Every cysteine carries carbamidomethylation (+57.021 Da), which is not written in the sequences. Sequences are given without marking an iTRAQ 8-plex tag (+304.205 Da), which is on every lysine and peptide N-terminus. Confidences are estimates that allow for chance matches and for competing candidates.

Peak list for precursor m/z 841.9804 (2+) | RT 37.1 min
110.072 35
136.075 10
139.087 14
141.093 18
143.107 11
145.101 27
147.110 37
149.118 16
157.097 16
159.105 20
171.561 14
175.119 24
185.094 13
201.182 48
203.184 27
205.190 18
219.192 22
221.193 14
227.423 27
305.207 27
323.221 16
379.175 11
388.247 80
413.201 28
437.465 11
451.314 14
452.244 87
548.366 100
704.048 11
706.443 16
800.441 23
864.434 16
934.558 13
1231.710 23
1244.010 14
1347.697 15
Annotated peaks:
| m/z | ion |
|---|---|
| 548.37 | y2+ |
| 452.24 | b1+ |
| 413.20 | int(PSLD) |
| 305.21 | tag ion |
| 800.44 | b5-CH4SO+ |
| 1231.71 | y9+ |
| 864.43 | b5+ |
| 706.44 | y4+ |
| 451.31 | y1+ |
Top hit: M[Oxidation]PSLDISAPK
Estimated confidence: almost certain, 99%
Mods: oxidation on M1
Formula: C60[13C]14H127N17[15N]2O22S
Share of listed intensity explained: 36%
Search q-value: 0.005
Order not fixed by the main ion series: P2-D5, S7-A8

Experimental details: The analysed material came from Capra hircus. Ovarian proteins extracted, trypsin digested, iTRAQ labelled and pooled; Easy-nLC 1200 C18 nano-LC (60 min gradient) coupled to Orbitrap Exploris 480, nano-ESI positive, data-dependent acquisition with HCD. Experimental condition: strain: Anhui white goat; material: ovary; itraq mix: prepubertal and pubertal ovaries. The digesting enzyme was trypsin.